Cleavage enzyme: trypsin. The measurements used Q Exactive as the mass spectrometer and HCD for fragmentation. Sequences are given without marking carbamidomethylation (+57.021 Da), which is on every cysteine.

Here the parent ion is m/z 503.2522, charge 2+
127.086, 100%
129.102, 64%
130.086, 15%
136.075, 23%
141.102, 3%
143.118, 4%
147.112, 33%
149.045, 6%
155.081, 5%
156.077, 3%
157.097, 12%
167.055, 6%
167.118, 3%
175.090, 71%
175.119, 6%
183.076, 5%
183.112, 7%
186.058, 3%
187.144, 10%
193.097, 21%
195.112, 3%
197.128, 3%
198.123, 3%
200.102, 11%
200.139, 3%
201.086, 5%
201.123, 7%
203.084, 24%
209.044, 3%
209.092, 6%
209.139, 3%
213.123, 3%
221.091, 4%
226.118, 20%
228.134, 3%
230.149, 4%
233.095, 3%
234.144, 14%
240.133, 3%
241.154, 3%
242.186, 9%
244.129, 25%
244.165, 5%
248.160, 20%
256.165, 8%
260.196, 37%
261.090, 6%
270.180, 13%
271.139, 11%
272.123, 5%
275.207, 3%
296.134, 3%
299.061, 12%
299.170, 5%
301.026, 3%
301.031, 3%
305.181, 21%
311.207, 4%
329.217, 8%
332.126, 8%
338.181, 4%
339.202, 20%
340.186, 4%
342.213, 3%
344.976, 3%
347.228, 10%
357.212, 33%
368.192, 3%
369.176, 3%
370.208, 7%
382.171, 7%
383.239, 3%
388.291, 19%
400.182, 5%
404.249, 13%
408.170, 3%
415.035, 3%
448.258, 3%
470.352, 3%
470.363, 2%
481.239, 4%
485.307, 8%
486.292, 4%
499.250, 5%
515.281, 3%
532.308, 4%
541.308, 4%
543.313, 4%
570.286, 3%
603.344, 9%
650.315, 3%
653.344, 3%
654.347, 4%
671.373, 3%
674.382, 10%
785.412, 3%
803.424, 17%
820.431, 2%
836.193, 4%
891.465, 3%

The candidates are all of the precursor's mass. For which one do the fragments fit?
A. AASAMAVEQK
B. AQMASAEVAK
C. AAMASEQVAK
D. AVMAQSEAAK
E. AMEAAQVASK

AMEAAQVASK, candidate E. Count of matched b and y ions: 1 for A, 3 for B, 1 for C, 1 for D and 10 for E.

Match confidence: confident
Marked peaks: 129.102 [y1-H2O], 130.086 [y1-NH3], 147.112 [y1], 175.090 [a2], 203.084 [b2], 234.144 [y2], 271.139 [internal AAQ], 272.123 [internal EAA], 299.170 [internal AQV], 305.181 [y3], 332.126 [b3], 370.208 [internal AAQV], 400.182 [internal EAAQ], 404.249 [y4], 515.281 [y5-NH3], 532.308 [y5], 603.344 [y6], 674.382 [y7], 785.412 [y8-H2O], 803.424 [y8]